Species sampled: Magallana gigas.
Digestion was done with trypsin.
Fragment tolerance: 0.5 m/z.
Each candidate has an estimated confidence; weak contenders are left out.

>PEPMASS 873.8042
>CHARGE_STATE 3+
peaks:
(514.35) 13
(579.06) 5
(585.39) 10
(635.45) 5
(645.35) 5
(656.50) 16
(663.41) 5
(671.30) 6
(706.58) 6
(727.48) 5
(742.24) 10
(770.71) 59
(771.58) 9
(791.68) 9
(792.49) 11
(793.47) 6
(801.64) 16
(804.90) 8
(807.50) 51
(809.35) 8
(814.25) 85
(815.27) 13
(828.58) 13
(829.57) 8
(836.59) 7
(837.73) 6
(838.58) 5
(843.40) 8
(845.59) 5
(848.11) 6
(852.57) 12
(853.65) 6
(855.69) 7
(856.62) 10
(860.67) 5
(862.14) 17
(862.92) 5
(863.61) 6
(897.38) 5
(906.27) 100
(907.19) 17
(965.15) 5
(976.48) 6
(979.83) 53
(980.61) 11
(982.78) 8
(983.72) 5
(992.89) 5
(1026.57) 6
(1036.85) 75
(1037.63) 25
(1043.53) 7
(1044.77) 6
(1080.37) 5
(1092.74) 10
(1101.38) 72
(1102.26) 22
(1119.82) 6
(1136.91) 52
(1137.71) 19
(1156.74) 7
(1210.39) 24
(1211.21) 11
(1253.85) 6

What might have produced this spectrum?
LSFAENFALSGAAAIISKTAAAPIER
Conf.: strong, 90%

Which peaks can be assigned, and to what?
y4 (514.35), y11++ (579.06), y5 (585.39), y12++ (635.45), b6-NH3 (645.35), y6 (656.50), y14++ (706.58), y7 (727.48), y15++ (742.24), y16++ (770.71), b7-NH3 (792.49), b7-NH3 M+1 (793.47), y24+++ (807.50), b7 (809.35), y17++ (814.25), y8 (828.58), y8 M+1 (829.57), a8 (852.57), y19++ (906.27), y20++ (979.83), b20++ (982.78), y21++ (1036.85), y22++ (1101.38), y23++ (1136.91), y11 (1156.74), y24++ (1210.39), y25++ (1253.85)

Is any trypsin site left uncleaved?
1 (after K18).

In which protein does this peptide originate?
ADP/ATP translocase (CGI_10025401, K1R0Y9), residues 6 to 31; it is shared, with other genes numbering 1.